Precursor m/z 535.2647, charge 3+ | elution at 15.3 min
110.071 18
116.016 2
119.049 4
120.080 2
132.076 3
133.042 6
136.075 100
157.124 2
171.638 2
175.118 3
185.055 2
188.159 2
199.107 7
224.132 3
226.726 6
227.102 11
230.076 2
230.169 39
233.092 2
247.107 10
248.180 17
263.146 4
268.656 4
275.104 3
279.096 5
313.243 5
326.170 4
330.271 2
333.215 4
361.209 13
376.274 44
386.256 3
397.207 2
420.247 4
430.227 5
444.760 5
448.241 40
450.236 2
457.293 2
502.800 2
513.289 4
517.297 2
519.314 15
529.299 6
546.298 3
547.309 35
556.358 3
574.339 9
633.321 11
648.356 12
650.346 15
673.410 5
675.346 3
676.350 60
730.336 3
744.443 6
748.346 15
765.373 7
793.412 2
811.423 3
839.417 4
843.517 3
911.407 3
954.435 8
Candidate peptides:
- (+229.16)-MSVEYDNC(+57.02)K(+229.16) (prob. 0.99)
Modified residues: a TMT 6/10/11-plex tag on the N-terminus, carbamidomethylation on C8 and a TMT 6/10/11-plex tag on K9
Mass error: -4.0 ppm
Stretches of unproven order: none
Peak assignments: 376.274 is y1, 268.656 is y2^2, 650.346 is y3, 765.373 is y4, 361.209 is b1, 448.241 is b2, 547.309 is b3, 676.350 is b4, 839.417 is b5, 954.435 is b6, 633.321 is y3-17, 748.346 is y4-17, 911.407 is y5-17, 430.227 is b2-18, 529.299 is b3-18, 333.215 is a1, 420.247 is a2, 519.314 is a3, 648.356 is a4, 811.423 is a5, 230.076 is int DN, 279.096 is int YD, 133.042 is Imm-C(cam), 136.075 is Imm-Y, 230.169 is intact tag

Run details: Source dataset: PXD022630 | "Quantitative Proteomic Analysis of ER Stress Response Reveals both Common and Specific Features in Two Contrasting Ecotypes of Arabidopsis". Taxonomy: Arabidopsis thaliana. Experimental condition: material: whole seedlings. Digest: trypsin. The fragmentation method was HCD, and the measurements were made on Q Exactive.